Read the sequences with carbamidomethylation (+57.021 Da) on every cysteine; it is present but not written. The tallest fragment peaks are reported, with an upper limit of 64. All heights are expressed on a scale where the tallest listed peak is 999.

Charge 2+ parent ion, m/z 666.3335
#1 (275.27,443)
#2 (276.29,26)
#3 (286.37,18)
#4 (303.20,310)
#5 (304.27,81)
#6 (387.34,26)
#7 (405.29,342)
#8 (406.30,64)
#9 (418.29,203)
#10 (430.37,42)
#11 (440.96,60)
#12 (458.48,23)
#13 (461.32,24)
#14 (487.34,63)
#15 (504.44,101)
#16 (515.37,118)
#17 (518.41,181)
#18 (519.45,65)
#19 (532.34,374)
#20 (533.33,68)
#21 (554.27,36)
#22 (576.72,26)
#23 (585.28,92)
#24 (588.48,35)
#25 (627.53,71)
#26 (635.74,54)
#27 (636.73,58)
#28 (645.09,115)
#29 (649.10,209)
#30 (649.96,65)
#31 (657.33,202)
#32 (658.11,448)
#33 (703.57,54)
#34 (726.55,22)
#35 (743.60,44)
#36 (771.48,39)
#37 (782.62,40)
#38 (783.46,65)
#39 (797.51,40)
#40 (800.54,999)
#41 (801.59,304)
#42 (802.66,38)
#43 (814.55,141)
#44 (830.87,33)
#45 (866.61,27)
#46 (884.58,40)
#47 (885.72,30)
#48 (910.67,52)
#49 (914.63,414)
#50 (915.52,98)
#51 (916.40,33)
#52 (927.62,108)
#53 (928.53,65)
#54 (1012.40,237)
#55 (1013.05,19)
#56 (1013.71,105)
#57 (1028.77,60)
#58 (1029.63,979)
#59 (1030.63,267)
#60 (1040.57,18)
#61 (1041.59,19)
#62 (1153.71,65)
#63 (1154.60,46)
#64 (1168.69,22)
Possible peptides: no peptide assigned
Precursor neutral mass: 1330.652 Da

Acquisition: Source species: Homo sapiens. Sample details: strain: MCF-7; material: cells; extract: immunoprecipitate, in-gel trypsin digest. The enzyme used for digestion was trypsin. Fragment masses are of low resolution, good to about 0.5 m/z.